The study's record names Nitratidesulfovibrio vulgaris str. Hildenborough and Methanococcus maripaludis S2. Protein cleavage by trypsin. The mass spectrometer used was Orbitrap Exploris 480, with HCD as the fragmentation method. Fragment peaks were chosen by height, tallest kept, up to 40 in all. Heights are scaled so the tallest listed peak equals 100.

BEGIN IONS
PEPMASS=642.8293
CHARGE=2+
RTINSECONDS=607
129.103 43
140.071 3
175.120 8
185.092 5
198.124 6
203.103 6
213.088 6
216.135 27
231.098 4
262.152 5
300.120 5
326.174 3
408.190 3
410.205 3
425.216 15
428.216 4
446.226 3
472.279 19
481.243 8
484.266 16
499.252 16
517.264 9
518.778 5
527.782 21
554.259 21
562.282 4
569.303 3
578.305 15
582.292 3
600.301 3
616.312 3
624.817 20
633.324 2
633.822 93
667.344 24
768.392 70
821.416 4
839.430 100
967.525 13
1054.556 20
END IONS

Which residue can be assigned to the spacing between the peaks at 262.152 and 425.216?
That is a gap of 163.064, so it matches tyrosine (Y) (residue mass 163.063).

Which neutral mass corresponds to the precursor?
From (m/z − 1.00728) × 2 we get 1283.644 Da.

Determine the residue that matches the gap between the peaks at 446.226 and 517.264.
The observed gap, 71.038, agrees with the residue mass of alanine (A), 71.037.

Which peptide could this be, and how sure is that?
ETSKATIEYSR (very high, 99%)

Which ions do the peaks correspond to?
ion	m/z
y1	175.120
y2	262.152
y3	425.216
y4	554.259
y5	667.344
y6	768.392
y7	839.430
y8	967.525
y8(2+)	484.266
y9	1054.556
y9(2+)	527.782
y10(2+)	578.305
b2	231.098
b4	446.226
b5	517.264
y3-NH3	408.190
y7-H2O	821.416
y9-H2O(2+)	518.778
y10-H2O(2+)	569.303
b2-H2O	213.088
b3-H2O	300.120
b4-H2O	428.216
b5-H2O	499.252
b6-H2O	600.301
a2	203.103
p-H2O(2+)	633.822
internal SK-H2O	198.124
internal SK	216.135

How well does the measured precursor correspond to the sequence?
With a calculated m/z of 642.8251, the error comes to +6.5 ppm.